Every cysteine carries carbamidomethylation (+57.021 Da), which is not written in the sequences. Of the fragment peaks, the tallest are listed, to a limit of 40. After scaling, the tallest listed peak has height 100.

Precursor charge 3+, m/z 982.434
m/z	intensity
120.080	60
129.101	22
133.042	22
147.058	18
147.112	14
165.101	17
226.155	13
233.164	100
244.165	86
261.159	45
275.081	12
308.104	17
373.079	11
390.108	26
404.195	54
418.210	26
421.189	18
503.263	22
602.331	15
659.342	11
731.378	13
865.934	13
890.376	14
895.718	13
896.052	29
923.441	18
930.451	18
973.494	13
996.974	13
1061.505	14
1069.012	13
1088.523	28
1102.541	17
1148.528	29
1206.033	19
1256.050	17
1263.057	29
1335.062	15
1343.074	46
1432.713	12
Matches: {"IFCNDCE(me)FEGNLDTKDELEVVCPK": "low, 55%", "IFCNDCEFE(me)GNLDTKDELEVVCPK": "very low, 10%", "IFCND(me)CEFEGNLDTKDELEVVCPK": "very low, 5%", "IFCNDCEFEGNLD(me)TKDELEVVCPK": "very low, 5%"}
Positional isomers that this scan does not fully resolve.
Observed mass: 2944.280 Da
Fragment ions for the leading candidate:
233.164 a2
244.165 y2
120.080 immonium F
404.195 y3
1343.074 y22++
261.159 b2
896.052 y22+++ iso1
1148.528 y19++
1263.057 y21++
1088.523 y9
390.108 internal CND
129.101 y1-H2O
133.042 immonium C(cam)
503.263 y4
1206.033 y20++
923.441 y16++
421.189 b3
308.104 internal FC
602.331 y5
147.112 y1
731.378 y6
226.155 y2-H2O
895.718 y22+++
996.974 y17++
973.494 y8
275.081 internal CN
1432.713 y12
659.342 y11++

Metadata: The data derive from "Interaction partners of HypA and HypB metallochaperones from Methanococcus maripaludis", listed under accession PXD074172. The sample originates from Methanococcus maripaludis. Sample details: material: Strep-Tactin affinity-purified protein complexes. The enzyme used for digestion was trypsin. MS instrument: Orbitrap Fusion Lumos.